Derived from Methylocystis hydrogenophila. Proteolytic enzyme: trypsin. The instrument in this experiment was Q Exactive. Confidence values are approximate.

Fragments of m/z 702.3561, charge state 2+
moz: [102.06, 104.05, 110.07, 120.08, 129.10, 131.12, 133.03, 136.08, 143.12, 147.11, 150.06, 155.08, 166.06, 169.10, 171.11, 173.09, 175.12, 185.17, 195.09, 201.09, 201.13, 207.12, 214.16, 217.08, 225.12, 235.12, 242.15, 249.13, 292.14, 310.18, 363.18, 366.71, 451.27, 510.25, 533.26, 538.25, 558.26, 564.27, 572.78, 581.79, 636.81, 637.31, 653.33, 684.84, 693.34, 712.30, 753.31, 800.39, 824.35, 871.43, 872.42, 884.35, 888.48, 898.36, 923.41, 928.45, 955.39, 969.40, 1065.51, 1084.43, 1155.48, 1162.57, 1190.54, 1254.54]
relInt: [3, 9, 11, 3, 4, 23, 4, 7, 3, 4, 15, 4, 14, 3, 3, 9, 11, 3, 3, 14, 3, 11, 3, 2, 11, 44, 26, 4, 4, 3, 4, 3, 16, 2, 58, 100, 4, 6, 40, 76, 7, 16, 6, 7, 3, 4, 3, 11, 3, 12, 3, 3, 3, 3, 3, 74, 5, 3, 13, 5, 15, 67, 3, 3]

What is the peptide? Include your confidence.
{"LQPHGAFSDYLR": "99%"}

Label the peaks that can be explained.
y10++ 581.79
y8 928.45
y10 1162.57
y9++ 533.26
PH internal 235.12
y10-H2O++ 572.78
b2 242.15
y3 451.27
y11-NH3++ 637.31
y9 1065.51
y7 871.43
b2-NH3 225.12
imm(H) 110.07
y6 800.39
y1 175.12
PH-CO internal 207.12
y11-H2O++ 636.81
imm(Y) 136.08
y5 653.33
QPH internal 363.18
PHG internal 292.14
a2 214.16
imm(F) 120.08
PHGAF internal 510.25